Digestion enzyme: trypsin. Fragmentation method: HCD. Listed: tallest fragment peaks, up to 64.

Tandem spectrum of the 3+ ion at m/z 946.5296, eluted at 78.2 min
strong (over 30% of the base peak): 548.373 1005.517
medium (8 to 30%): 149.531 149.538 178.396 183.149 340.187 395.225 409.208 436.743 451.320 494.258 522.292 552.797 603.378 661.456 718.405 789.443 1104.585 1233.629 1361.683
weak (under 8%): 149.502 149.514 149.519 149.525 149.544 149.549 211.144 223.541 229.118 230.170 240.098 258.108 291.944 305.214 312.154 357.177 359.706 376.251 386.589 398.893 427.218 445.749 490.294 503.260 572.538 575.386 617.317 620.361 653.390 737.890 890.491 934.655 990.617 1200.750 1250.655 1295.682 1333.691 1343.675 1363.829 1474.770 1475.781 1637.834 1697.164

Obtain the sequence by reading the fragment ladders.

The uncharged mass of the precursor at m/z 946.5296 (3+) is 2836.567 Da.

Here is the y series, read from the C-terminus and starting from water plus a proton (19.018):
y1 451.320: +432.302 = K(+304.21)
y2 548.373: +97.053 = P
y3 661.456: +113.083 = L/I
y ion 990.617: +329.161 = an open gap
y ion 1200.750: +210.133 = a gap that fits L/I + P (order open)
Subtracting the last y ion from MH+: 1636.82 = an open gap

Starting from a proton (1.007), the b series reads from the N-terminus:
b1 376.251: +375.244 = A with the terminal +304.21
b2 490.294: +114.043 = N
b3 603.378: +113.084 = L/I
b4 718.405: +115.027 = D
b5 789.443: +71.038 = A
b6 890.491: +101.048 = T
b7 1005.517: +115.026 = D
b8 1104.585: +99.068 = V
b9 1233.629: +129.044 = E
b10 1361.683: +128.054 = Q
b11 1474.770: +113.087 = L/I
b12 1637.834: +163.064 = Y

That gives (tmtpro)-ANLDATDVEQLY{210.133}{329.161}LPK(tmtpro); these steps do not settle the rest. L is written for L/I.

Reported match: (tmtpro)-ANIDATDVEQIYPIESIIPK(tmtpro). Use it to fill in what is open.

The gap of 210.133 is PI, calculated 210.137.
The gap of 329.161 is ESI, calculated 329.159.
The peptide's calculated mass is 2836.572 Da.

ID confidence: very high
Interpreted peaks:
mz,ion
183.15,int(PI-CO)
211.14,int(PI)
229.12,int(ID)
240.10,int(EQ-H2O)
258.11,int(EQ)
305.21,tag ion
340.19,int(PIE)
357.18,int(VEQ)
376.25,b1
427.22,int(PIES)
451.32,y1
490.29,b2
548.37,y2
575.39,a3
603.38,b3
653.39,int(PIESII)
661.46,y3
718.41,b4
789.44,b5
890.49,b6
990.62,y6
1005.52,b7
1104.59,b8
1200.75,y8
1233.63,b9
1333.69,a10
1343.68,b10-H2O
1361.68,b10
1474.77,b11
1475.78,b11 13C
1637.83,b12